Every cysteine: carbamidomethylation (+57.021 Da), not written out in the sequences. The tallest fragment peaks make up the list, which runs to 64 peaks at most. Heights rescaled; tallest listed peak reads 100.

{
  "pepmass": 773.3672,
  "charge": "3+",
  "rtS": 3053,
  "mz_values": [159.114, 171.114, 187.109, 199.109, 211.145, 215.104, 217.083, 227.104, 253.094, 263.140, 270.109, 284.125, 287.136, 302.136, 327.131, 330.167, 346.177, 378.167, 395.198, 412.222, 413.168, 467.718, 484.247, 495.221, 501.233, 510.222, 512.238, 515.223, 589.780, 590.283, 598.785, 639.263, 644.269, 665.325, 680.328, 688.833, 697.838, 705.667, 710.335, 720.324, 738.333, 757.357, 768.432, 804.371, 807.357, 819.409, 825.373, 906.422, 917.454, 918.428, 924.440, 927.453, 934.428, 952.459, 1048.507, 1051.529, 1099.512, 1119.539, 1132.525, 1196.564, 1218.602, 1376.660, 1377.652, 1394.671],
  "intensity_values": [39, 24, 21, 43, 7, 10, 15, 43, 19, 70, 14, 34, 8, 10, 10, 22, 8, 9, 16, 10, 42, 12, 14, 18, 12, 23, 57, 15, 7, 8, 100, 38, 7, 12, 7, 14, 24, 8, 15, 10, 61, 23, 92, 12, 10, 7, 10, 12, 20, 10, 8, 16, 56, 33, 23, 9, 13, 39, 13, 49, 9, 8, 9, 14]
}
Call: SVPEPADEVPTPGDGILEHDPF [very high, 99%]
Bond coverage: 11 of 21
From protein: Alpha-sarcoglycan (SGCA, Q16586)
Location: 253-274
Taxon: Homo sapiens
Observed mass: 2317.080 Da
Order taken from the database: S1-V2, P3-E8, P10-T11, G13-D14, G15-I16, P21-F22
Annotated peaks:
mz,ion
598.785,y11^2+
263.140,y2
512.238,internal PADEV
1196.564,y11
413.168,internal EPAD
159.114,a2
639.263,internal PEPADE
284.125,internal PAD
697.838,y13^2+
757.357,y6
510.222,internal PEPAD
187.109,b2
495.221,internal LEHD
927.453,y8
395.198,b4-H2O
515.223,y4
688.833,y13-H2O^2+
270.109,internal PGD
1394.671,y13
1099.512,y10
906.422,b9-H2O
327.131,internal PGDG
807.357,b8-H2O
825.373,b8
378.167,y3
1377.652,y13-H2O iso1
924.440,b9
590.283,y11-H2O^2+ iso1
1376.660,y13-H2O
644.269,y5
589.780,y11-H2O^2+

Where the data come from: organism=Homo sapiens. The peptide ions were fragmented by HCD.